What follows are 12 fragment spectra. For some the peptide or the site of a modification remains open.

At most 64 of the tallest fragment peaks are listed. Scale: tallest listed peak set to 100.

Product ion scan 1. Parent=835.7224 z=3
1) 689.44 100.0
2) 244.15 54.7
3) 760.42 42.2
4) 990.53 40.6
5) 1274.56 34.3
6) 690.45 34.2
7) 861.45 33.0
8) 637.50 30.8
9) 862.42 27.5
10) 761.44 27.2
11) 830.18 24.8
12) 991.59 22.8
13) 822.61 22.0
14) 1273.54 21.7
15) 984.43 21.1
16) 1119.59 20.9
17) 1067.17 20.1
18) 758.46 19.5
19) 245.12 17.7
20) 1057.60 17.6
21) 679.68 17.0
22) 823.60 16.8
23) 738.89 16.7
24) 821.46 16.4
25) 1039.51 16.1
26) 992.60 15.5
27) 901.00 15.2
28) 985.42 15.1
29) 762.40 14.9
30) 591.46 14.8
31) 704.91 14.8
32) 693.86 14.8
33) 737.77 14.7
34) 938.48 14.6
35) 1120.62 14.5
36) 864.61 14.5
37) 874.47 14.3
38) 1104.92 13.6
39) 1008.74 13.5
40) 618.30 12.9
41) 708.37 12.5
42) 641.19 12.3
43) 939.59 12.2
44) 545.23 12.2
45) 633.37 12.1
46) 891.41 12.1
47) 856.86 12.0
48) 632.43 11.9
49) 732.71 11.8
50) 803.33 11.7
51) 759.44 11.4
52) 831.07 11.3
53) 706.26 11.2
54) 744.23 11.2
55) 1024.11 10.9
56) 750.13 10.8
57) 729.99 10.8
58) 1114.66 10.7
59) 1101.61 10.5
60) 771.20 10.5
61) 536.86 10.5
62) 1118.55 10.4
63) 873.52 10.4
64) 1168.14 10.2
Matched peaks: 244.15 [y2]; 545.23 [y5]; 632.43 [y6]; 689.44 [y7]; 760.42 [y8]; 861.45 [y9]; 990.53 [y10]; 1119.59 [y11]; 708.37 [b6]; 821.46 [b7]; 984.43 [b8]; 1273.54 [b11]; 637.50 [b11(2+)]; 693.86 [b12(2+)]; 758.46 [b13(2+)]; 873.52 [b15(2+)]; 1101.61 [y11-H2O]; 690.45 [y7 M+1]; 985.42 [b8 M+1]; 991.59 [y10 M+1]; 1120.62 [y11 M+1]
Peptide call: SFSKEELM[+31.9898]SSDLEETAGSTSIPK
Reliability: 0.85
Elemental formula: C104H169N25O44S
Calculated mass: 2504.1476 Da
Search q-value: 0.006
Observed mass: 2504.145 Da
Order taken from the database: S1-E6, S9-D11, T19-I21, P22-K23

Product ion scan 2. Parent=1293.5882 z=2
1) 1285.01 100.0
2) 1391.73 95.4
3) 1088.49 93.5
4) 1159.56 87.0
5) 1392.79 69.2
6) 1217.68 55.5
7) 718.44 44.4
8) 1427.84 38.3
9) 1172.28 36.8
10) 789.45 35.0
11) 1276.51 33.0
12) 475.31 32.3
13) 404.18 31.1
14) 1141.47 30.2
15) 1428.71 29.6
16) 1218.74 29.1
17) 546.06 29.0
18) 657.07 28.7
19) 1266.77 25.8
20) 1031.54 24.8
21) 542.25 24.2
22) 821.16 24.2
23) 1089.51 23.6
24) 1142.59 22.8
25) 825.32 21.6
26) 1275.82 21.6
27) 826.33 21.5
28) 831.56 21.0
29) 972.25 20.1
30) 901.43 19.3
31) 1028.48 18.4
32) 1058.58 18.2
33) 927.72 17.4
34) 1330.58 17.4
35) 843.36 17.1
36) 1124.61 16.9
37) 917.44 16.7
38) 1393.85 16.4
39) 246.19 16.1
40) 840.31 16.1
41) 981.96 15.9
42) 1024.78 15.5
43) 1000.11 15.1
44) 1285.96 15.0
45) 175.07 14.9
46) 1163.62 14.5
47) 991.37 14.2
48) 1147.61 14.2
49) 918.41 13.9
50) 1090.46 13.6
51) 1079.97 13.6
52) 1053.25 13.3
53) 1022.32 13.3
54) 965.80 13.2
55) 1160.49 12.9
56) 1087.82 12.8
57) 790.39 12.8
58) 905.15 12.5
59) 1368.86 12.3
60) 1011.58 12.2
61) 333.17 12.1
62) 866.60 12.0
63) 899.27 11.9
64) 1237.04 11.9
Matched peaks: 175.07 [y1]; 246.19 [y2]; 333.17 [y3]; 404.18 [y4]; 475.31 [y5]; 718.44 [y8]; 789.45 [y9]; 917.44 [y10]; 1031.54 [y11]; 1088.49 [y12]; 1217.68 [y13]; 1330.58 [y14]; 1427.84 [y15]; 965.80 [y20(2+)]; 1172.28 [y24(2+)]; 542.25 [b5]; 843.36 [b8]; 1058.58 [b10]; 1159.56 [b11]; 825.32 [b8-H2O]; 1141.47 [b11-H2O]; 1285.01 [precursor-H2O(2+)]; 790.39 [y9 M+1]; 1089.51 [y12 M+1]; 1160.49 [b11 M+1]; 1218.74 [y13 M+1]; 1428.71 [y15 M+1]
Peptide call: NEGQLN[+0.9840]GETNTPIEGNQAGDAAASAR
Reliability: 0.95
Elemental formula: C102H164N34O45
Calculated mass: 2585.1590 Da
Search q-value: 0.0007
Observed mass: 2585.162 Da
Order taken from the database: N1-E2, G3-L5, G7-E8, T9-N10, G19-A21

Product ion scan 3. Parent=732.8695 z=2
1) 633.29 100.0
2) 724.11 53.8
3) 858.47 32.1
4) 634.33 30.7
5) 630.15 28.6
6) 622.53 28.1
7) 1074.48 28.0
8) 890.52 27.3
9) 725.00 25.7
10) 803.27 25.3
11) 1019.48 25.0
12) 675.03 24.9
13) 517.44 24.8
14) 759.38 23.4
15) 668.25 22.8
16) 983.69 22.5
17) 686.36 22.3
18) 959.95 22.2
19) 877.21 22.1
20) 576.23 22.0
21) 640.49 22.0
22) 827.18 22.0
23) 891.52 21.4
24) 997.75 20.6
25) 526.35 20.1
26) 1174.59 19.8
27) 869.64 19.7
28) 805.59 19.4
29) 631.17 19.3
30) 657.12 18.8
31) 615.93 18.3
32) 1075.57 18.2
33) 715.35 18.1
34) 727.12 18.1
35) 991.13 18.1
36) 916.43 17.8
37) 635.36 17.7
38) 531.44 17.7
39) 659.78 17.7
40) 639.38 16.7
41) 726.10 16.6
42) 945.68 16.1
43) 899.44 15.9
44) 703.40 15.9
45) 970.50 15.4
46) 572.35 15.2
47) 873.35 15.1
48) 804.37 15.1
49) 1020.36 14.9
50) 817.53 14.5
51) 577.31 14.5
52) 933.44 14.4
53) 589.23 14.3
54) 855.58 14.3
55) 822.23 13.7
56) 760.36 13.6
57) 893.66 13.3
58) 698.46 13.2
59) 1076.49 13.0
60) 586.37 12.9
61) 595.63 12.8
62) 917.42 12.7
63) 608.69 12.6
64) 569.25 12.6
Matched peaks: 517.44 [y4]; 630.15 [y5]; 759.38 [y6]; 858.47 [y7]; 1074.48 [y9]; 589.23 [b5-H2O]; 724.11 [precursor-H2O(2+)]; 760.36 [y6 M+1]; 1075.57 [y9 M+1]
Peptide call: QYVSEVEIINDR
Reliability: 0.70
Observed mass: 1463.724 Da

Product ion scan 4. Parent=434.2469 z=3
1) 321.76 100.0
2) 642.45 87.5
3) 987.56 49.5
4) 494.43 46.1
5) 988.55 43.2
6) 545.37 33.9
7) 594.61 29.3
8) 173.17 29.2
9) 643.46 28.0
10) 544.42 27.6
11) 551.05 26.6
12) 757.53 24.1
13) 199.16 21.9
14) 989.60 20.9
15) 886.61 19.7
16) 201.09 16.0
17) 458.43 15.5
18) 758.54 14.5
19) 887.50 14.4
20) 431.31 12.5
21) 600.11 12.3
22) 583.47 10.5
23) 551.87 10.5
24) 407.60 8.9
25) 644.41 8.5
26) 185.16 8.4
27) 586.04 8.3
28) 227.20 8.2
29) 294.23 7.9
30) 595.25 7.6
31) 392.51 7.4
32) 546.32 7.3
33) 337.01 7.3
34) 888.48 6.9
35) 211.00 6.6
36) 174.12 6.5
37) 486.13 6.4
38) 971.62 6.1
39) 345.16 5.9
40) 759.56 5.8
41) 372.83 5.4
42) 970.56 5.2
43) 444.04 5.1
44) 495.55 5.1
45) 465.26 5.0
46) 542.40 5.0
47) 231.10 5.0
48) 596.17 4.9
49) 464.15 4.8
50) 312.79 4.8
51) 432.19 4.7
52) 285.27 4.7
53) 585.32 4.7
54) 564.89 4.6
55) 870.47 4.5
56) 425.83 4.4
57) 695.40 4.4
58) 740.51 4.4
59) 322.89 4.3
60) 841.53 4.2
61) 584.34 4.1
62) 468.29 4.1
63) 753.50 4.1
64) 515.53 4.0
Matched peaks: 294.23 [y2]; 431.31 [y3]; 886.61 [y7]; 444.04 [y7(2+)]; 987.56 [y8]; 494.43 [y8(2+)]; 551.05 [y9(2+)]; 594.61 [y10(2+)]; 201.09 [b2]; 970.56 [y8-NH3]; 173.17 [a2]; 544.42 [y4 or b5]; 757.53 [y6 or b7]; 432.19 [y3 M+1]; 887.50 [y7 M+1]
Peptide call: ISITENVLHFK
Reliability: 0.99
Elemental formula: C60H97N15O17
Calculated mass: 1299.7187 Da
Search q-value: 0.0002
Observed mass: 1299.719 Da
Order taken from the database: E5-L8, F10-K11

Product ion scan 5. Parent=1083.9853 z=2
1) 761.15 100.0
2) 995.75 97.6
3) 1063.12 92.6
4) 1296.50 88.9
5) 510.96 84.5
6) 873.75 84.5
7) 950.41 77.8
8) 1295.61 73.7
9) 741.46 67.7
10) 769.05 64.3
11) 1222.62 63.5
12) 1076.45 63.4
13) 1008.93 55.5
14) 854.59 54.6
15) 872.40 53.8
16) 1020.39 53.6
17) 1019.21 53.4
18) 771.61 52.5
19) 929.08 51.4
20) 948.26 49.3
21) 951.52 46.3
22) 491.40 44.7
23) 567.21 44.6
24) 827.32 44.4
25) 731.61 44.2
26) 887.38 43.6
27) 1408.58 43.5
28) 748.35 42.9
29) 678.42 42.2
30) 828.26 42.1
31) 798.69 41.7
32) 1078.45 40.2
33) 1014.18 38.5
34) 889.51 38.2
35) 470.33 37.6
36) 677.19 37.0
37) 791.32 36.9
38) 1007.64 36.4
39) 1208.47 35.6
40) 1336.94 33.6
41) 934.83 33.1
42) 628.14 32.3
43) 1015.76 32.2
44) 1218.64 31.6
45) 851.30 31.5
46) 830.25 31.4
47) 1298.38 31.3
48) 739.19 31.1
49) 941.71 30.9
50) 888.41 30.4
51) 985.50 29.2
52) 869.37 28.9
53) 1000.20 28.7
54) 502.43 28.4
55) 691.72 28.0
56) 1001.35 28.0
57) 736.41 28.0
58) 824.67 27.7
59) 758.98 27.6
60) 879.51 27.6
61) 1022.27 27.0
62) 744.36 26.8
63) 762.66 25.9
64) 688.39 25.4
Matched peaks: 491.40 [y4]; 677.19 [y6]; 748.35 [y7]; 950.41 [y9]; 1208.47 [y11]; 1295.61 [y12]; 1408.58 [y13]; 502.43 [b5]; 688.39 [b7]; 872.40 [b9]; 824.67 [y16-H2O(2+)]; 951.52 [y9 M+1]
Peptide call: AAEETGEALSEETTAGEQSTR
Reliability: 0.99
Elemental formula: C85H139N25O41
Calculated mass: 2165.9560 Da
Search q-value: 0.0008
Observed mass: 2165.956 Da
Order taken from the database: A1-T5, G6-E7, G16-E17, Q18-R21

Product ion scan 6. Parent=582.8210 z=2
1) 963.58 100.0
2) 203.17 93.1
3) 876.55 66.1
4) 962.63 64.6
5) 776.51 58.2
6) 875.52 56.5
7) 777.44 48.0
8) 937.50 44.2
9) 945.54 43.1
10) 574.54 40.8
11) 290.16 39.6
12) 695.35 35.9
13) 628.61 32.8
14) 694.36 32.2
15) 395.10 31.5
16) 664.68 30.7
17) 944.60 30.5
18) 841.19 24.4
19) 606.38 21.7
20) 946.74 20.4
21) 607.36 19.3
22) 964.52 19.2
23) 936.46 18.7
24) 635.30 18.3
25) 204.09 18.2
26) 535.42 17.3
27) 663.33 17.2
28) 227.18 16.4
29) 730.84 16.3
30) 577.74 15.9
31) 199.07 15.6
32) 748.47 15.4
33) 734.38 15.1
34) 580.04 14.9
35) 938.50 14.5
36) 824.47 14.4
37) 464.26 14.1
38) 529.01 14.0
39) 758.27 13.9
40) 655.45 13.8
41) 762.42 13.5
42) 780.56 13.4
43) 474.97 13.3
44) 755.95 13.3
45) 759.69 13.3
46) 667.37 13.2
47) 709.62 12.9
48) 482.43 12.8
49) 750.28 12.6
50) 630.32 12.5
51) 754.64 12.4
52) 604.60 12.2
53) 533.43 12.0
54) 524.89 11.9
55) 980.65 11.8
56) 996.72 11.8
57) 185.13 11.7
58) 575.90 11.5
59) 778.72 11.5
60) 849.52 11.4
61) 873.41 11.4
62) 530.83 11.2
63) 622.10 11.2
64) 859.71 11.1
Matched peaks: 203.17 [y2]; 290.16 [y3]; 630.32 [y7]; 937.50 [y10]; 464.26 [b4]; 535.42 [b5]; 606.38 [b6]; 663.33 [b7]; 776.51 [b8]; 875.52 [b9]; 962.63 [b10]; 185.13 [y2-H2O]; 944.60 [b10-H2O]; 945.54 [b10-NH3]; 748.47 [a8]; 938.50 [y10 M+1]; 946.74 [b10-NH3 M+1]
Peptide call: LNHVAAGLVSPS
Reliability: 0.99
Elemental formula: C51H85N15O16
Calculated mass: 1163.6299 Da
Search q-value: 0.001
Observed mass: 1163.627 Da
Order taken from the database: L1-N2, H3-V4, P11-S12

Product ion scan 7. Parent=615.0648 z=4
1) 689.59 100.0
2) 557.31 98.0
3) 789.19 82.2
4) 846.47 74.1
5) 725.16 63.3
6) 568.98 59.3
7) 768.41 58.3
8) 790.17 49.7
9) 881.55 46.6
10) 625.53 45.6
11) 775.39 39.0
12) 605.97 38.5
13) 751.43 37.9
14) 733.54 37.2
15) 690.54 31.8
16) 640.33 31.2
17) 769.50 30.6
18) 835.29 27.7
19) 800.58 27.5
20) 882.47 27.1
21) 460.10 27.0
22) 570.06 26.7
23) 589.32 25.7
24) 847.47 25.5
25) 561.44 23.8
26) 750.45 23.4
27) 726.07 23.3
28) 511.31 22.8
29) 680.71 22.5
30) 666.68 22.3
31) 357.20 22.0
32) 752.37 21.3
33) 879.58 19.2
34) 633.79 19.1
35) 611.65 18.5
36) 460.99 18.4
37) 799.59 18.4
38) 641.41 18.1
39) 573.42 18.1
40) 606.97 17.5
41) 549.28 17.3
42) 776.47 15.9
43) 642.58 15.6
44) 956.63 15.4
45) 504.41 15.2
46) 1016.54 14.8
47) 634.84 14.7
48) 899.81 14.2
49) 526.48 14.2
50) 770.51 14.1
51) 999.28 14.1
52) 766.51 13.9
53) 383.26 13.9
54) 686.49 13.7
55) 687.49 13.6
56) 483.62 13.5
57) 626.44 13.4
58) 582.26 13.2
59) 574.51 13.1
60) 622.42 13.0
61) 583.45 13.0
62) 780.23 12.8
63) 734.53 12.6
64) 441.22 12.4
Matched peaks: 383.26 [y3]; 511.31 [y4]; 640.33 [y5]; 768.41 [y6]; 881.55 [y7]; 846.47 [y14(2+)]; 766.51 [b6]; 879.58 [b7]; 504.41 [b8(2+)]; 568.98 [b9(2+)]; 625.53 [b10(2+)]; 689.59 [b11(2+)]; 725.16 [b12(2+)]; 789.19 [b13(2+)]; 769.50 [y6 M+1]; 882.47 [y7 M+1]
Peptide call: KLHEEEIQELQAQIQEQHVQ
Reliability: 0.99
Elemental formula: C105H169N31O37
Calculated mass: 2456.2296 Da
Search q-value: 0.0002
Observed mass: 2456.230 Da
Order taken from the database: K1-E6, H18-Q20

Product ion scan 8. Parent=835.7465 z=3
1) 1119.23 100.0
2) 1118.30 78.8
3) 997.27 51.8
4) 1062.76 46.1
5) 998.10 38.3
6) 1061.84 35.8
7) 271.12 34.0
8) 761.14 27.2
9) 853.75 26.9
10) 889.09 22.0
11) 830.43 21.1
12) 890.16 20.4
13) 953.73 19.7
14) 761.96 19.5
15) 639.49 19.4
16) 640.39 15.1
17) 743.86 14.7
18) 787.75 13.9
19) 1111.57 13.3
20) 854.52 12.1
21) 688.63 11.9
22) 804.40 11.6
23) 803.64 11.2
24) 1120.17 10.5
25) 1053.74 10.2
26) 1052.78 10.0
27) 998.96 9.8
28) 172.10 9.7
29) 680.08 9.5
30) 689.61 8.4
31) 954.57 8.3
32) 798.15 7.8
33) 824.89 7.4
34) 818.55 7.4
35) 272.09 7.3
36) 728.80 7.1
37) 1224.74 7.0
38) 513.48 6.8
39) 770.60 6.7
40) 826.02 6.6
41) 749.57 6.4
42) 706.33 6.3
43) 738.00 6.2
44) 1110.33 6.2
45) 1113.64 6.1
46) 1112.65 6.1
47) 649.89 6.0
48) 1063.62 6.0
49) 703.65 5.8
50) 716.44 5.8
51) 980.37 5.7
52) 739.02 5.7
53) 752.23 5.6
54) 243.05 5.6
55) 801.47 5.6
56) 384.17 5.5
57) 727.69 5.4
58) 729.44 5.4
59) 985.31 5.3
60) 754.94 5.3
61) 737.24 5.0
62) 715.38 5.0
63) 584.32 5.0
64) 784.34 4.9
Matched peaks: 1111.57 [y11]; 1224.74 [y12]; 824.89 [y16(2+)]; 853.75 [y17(2+)]; 889.09 [y18(2+)]; 953.73 [y19(2+)]; 997.27 [y20(2+)]; 1061.84 [y21(2+)]; 1118.30 [y22(2+)]; 172.10 [b2]; 271.12 [b3]; 384.17 [b4]; 729.44 [b7]; 985.31 [b10]; 639.49 [y13-H2O(2+)]; 1052.78 [y21-H2O(2+)]; 804.40 [b17-H2O(2+)]; 243.05 [a3]; 761.14 [y15(2+) or b16-H2O(2+)]; 1112.65 [y11 M+1]
Peptide call: NGVLESEAGQPQALGSSGTC[+57.0215]SSLKK
Reliability: 0.90
Elemental formula: C102H173N31O40S
Calculated mass: 2504.2177 Da
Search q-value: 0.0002
Observed mass: 2504.218 Da
Order taken from the database: N1-G2, P11-A13, G15-K25

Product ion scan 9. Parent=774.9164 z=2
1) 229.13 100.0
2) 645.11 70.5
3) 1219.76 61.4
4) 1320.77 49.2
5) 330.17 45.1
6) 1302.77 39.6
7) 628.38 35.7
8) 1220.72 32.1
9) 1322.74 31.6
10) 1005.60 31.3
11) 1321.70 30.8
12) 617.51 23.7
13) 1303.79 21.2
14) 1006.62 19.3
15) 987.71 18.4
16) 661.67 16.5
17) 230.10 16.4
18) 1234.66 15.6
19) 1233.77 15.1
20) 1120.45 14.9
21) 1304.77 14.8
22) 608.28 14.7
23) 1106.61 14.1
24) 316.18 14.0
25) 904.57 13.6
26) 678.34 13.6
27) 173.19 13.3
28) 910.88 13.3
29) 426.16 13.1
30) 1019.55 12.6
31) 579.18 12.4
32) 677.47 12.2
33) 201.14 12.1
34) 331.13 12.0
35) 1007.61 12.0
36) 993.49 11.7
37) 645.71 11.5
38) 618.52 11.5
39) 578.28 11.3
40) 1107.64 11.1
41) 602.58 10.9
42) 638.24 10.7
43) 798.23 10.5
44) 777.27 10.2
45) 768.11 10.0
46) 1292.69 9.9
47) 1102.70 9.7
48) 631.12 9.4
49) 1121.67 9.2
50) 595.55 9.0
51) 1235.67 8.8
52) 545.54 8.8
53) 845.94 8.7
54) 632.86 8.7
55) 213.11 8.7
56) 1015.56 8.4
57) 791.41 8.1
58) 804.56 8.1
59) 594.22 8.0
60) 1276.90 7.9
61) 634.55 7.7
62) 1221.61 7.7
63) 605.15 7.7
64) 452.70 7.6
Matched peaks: 229.13 [y2]; 330.17 [y3]; 1233.77 [y11]; 617.51 [y11(2+)]; 201.14 [b2]; 316.18 [b3]; 993.49 [b9]; 1106.61 [b10]; 1219.76 [b11]; 1320.77 [b12]; 804.56 [y7-H2O]; 1302.77 [b12-H2O]; 173.19 [a2]; 1107.64 [b10 M+1]; 1220.72 [b11 M+1]; 1303.79 [b12-H2O M+1]; 1321.70 [b12 M+1]
Peptide call: SLDPSNLEHLITPL
Reliability: 0.80
Observed mass: 1547.818 Da

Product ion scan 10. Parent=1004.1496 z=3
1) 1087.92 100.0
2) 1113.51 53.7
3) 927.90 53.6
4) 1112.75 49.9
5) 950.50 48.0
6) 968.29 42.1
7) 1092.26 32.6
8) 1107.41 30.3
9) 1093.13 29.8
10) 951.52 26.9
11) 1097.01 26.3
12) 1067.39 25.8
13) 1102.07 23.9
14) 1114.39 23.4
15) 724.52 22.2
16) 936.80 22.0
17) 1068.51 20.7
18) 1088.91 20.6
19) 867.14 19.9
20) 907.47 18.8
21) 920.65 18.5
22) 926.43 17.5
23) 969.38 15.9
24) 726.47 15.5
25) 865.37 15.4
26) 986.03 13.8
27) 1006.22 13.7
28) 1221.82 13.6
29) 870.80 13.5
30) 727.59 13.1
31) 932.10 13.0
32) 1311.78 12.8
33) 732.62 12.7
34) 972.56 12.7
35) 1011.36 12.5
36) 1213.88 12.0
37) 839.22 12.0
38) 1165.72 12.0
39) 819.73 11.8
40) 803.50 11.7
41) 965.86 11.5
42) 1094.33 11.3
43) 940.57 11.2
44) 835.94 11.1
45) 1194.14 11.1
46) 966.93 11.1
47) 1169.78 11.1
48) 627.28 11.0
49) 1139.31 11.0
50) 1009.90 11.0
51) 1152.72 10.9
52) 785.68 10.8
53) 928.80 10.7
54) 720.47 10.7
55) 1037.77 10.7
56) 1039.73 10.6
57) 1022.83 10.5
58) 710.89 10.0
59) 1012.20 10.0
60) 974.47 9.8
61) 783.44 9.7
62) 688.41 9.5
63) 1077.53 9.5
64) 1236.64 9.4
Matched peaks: 627.28 [y6]; 724.52 [y7]; 950.50 [y9]; 1113.51 [y10]; 951.52 [y9 M+1]; 1114.39 [y10 M+1]
Peptide call: VLEPSETLVVSSETPTEVYPEPSTSTTM
Reliability: 0.60
Observed mass: 3009.427 Da

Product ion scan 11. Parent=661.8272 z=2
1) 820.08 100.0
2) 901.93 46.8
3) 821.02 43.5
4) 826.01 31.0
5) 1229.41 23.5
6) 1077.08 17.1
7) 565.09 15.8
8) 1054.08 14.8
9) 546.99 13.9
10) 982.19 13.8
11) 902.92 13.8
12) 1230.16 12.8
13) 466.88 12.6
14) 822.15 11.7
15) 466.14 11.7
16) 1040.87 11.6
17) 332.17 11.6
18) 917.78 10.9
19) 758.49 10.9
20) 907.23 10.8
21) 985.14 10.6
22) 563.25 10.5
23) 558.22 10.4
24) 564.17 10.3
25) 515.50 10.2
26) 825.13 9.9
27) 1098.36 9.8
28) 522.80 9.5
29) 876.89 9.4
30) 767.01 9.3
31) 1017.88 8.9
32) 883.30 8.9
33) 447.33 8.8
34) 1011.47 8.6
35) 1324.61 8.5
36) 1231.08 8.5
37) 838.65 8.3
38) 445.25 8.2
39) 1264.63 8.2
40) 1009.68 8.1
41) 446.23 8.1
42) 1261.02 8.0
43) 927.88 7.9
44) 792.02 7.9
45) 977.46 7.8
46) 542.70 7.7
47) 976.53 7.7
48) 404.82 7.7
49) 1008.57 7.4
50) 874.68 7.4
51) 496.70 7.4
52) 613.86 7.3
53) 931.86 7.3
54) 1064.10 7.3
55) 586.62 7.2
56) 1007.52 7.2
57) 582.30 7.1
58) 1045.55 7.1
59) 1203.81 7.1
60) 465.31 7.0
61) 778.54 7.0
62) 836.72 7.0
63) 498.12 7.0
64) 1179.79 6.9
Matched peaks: 565.09 [y5]; 332.17 [b3]; 445.25 [b4]; 558.22 [b5]; 758.49 [b7]; 976.53 [b9]; 1203.81 [b11]
Peptide call: SEDLIAEFAQVT
Reliability: 0.50
Observed mass: 1321.640 Da

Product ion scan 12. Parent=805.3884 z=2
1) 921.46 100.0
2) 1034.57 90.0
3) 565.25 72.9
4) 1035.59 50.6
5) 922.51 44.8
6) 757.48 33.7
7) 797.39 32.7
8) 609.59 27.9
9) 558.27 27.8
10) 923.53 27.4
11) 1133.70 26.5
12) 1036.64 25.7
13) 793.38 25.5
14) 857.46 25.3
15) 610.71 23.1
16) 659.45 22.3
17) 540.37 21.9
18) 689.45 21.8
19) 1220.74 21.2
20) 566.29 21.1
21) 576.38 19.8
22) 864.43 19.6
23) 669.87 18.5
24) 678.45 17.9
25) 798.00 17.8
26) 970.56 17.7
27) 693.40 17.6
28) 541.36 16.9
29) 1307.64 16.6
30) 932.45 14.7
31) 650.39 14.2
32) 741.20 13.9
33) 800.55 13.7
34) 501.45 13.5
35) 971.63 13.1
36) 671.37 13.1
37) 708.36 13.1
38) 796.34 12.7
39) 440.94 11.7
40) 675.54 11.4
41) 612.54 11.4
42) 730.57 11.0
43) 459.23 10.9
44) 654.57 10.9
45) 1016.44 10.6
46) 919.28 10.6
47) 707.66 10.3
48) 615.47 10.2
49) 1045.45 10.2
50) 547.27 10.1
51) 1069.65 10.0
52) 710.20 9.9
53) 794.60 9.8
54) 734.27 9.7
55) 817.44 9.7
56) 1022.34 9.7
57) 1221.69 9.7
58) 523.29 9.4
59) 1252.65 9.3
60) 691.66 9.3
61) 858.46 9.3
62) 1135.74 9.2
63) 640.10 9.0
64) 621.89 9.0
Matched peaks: 565.25 [y5]; 678.45 [y6]; 793.38 [y7]; 864.43 [y8]; 921.46 [y9]; 1034.57 [y10]; 1133.70 [y11]; 1220.74 [y12]; 1307.64 [y13]; 654.57 [y13(2+)]; 576.38 [b6]; 689.45 [b7]; 817.44 [b9]; 932.45 [b10]; 459.23 [b5-H2O]; 671.37 [b7-H2O]; 796.34 [precursor-H2O(2+)]; 566.29 [y5 M+1]; 922.51 [y9 M+1]; 1035.59 [y10 M+1]; 1221.69 [y12 M+1]
Peptide call: STNSSVLGADLPSSM[+15.9949]K
Reliability: 0.98
Elemental formula: C65H112N18O27S
Calculated mass: 1608.7665 Da
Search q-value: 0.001
Observed mass: 1608.762 Da
Order taken from the database: S1-N3, P12-K16

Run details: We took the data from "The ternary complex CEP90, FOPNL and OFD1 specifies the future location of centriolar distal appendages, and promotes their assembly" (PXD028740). The sample was taken from Homo sapiens. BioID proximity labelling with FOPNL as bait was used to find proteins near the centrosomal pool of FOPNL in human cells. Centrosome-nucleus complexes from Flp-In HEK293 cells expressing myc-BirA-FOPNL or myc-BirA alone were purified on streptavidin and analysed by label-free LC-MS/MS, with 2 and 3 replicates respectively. Experimental condition: strain: HEK293 Flp-In T-REx; material: centrosome-nucleus complexes; extract: streptavidin pull-down (BioID). The sample was digested using trypsin. Instrument = Orbitrap Fusion; fragmentation = CID. The fragment scans are low resolution (about ±0.5 m/z).